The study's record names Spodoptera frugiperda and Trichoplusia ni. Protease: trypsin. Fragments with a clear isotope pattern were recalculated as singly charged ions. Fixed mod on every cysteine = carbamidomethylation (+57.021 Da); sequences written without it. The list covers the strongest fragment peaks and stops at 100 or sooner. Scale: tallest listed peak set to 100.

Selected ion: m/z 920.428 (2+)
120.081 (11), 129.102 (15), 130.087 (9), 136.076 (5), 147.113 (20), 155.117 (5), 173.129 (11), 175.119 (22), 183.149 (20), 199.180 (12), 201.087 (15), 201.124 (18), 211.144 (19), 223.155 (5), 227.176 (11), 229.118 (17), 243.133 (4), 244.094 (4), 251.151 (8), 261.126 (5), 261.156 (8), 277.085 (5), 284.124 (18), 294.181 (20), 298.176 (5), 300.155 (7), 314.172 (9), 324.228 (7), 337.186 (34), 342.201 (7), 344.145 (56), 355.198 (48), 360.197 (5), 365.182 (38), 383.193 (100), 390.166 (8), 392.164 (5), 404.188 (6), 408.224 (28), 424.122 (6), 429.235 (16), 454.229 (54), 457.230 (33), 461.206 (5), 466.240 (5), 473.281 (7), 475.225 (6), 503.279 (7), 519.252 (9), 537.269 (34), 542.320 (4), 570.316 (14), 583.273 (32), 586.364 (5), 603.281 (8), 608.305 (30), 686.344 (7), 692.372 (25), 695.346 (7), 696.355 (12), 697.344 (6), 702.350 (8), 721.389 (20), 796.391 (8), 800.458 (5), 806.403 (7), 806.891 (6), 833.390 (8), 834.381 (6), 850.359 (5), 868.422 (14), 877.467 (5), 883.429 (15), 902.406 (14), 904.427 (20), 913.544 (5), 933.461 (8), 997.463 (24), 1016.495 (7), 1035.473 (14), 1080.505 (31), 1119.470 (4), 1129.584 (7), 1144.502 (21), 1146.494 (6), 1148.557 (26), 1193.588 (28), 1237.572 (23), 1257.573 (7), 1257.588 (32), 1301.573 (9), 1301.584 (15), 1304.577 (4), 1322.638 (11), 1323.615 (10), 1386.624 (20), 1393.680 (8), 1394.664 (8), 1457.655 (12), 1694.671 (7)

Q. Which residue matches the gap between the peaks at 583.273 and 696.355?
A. Difference 113.082, in line with leucine or isoleucine (L/I) (residue mass 113.084).

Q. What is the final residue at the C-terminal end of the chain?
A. K (lysine).

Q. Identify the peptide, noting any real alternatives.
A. (pyro)-QATVAELM(ox)EM(ox)LAENFK
Est. probability: 0.99
Also possible: nothing close

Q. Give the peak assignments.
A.
147.11	y1
294.18	y2
408.22	y3
537.27	y4
608.31	y5
721.39	y6
868.42	y7
997.46	y8
1144.50	y9
1257.59	y10
1386.62	y11
1457.66	y12
284.12	b3
383.19	b4
454.23	b5
583.27	b6
696.36	b7
1119.47	b10
129.10	y1-H2O
130.09	y1-NH3
519.25	y4-H2O
933.46	y8-CH4SO
1080.51	y9-CH4SO
1193.59	y10-CH4SO
1322.64	y11-CH4SO
365.18	b4-H2O
355.20	a4
300.16	VAE internal
314.17	AEL internal
390.17	ELM(ox) internal
424.12	M(ox)EM(ox) internal
461.21	AELM(ox) internal
120.08	F immonium